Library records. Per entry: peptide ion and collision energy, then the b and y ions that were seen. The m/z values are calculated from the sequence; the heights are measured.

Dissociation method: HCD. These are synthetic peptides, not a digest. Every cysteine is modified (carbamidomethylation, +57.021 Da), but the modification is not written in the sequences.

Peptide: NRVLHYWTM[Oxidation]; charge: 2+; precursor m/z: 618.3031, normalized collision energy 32
* 166.053 <41> y1
* 267.101 <74> y2
* 271.151 <9> b2
* 310.685 <46> b5++
* 370.220 <8> b3
* 392.217 <37> b6++
* 453.180 <18> y3
* 483.304 <32> b4
* 485.256 <26> b7++
* 535.780 <29> b8++
* 616.244 <6> y4
* 620.363 <100> b5
* 753.302 <7> y5
* 783.426 <68> b6
* 866.387 <1> y6
* 965.455 <1> y7
* 969.505 <24> b7
* 1070.553 <4> b8

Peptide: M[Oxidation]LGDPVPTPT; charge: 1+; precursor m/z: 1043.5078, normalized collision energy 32
* 217.118 <88> y2
* 261.127 <22> b2
* 318.148 <6> b3
* 415.219 <53> y4
* 433.175 <100> b4
* 514.287 <3> y5
* 530.228 <19> b5
* 629.296 <76> b6
* 726.349 <2> b7
* 783.388 <2> y8
* 827.397 <8> b8

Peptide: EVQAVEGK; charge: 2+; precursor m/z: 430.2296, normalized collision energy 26
* 147.113 <14> y1
* 204.134 <60> y2
* 229.118 <14> b2
* 316.174 <18> y6++
* 333.177 <69> y3
* 428.214 <8> b4
* 432.245 <55> y4
* 503.282 <100> y5
* 631.341 <71> y6
* 730.409 <2> y7